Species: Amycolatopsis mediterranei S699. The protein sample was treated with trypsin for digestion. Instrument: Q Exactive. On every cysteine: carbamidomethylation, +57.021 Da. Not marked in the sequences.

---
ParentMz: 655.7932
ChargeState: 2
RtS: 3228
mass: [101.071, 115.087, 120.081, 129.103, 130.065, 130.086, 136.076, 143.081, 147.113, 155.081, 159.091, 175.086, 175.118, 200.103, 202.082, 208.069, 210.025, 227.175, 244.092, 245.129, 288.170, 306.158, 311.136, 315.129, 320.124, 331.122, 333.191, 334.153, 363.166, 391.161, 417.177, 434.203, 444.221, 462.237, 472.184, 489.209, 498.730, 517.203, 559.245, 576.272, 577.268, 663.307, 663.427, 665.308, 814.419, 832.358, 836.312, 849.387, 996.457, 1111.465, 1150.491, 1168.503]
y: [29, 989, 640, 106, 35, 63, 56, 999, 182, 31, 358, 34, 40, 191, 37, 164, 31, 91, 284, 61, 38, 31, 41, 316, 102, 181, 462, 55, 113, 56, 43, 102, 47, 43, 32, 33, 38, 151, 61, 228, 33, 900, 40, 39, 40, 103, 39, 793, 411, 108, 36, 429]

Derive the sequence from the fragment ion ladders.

The neutral mass calculated from the precursor m/z 655.7932 and charge 2+ is 1309.572 Da.

y fragments, read from the C-terminus, starting with one water and one proton (19.018):
y1 147.113: +128.095 = K
y2 333.191: +186.078 = W
y3 462.237: +129.046 = E
y4 576.272: +114.035 = N
y5 663.307: +87.035 = S
y6 849.387: +186.080 = W
y7 996.457: +147.070 = F
y9 1168.503: +172.046 = a mass that would fit D + G
The last y ion falls 142.08 short of MH+, which corresponds to tentatively A + A

The b-ion series, read from the N-terminus, with a start of 1.007 (one proton):
b2 143.081: +142.074 = tentatively A + A
b3 200.103: +57.022 = G
b4 315.129: +115.026 = D

That gives <142.074>GDFWSNEWK; these steps do not settle the rest.

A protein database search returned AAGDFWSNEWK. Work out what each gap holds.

AA accounts for the 142.074 gap (calc. 142.074).
Its calculated mass is 1309.573 Da, and the precursor gives 1309.572.

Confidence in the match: 99%
Explained peaks:
| m/z | ion |
|---|---|
| 143.081 | b_2 |
| 115.087 | a_2 |
| 663.307 | y_5 |
| 849.387 | y_6 |
| 120.081 | Imm-F |
| 333.191 | y_2 |
| 1168.503 | y_9 |
| 996.457 | y_7 |
| 159.091 | Imm-W |
| 315.129 | b_4 |
| 244.092 | int. NE |
| 576.272 | y_4 |
| 200.103 | b_3 |
| 147.113 | y_1 |
| 331.122 | int. SNE |
| 517.203 | int. WSNE |
| 129.103 | y_1-H2O |
| 832.358 | y_6-NH3 |
| 320.124 | int. GDF |
| 130.086 | y_1-NH3 |
| 559.245 | y_4-NH3 |
| 391.161 | int. AGDF |
| 334.153 | int. FW |
| 444.221 | y_3-H2O |
| 462.237 | y_3 |
| 498.730 | y_7(2+) |
| 202.082 | int. SN |
| 1150.491 | y_9-H2O |
| 306.158 | int. FW-CO |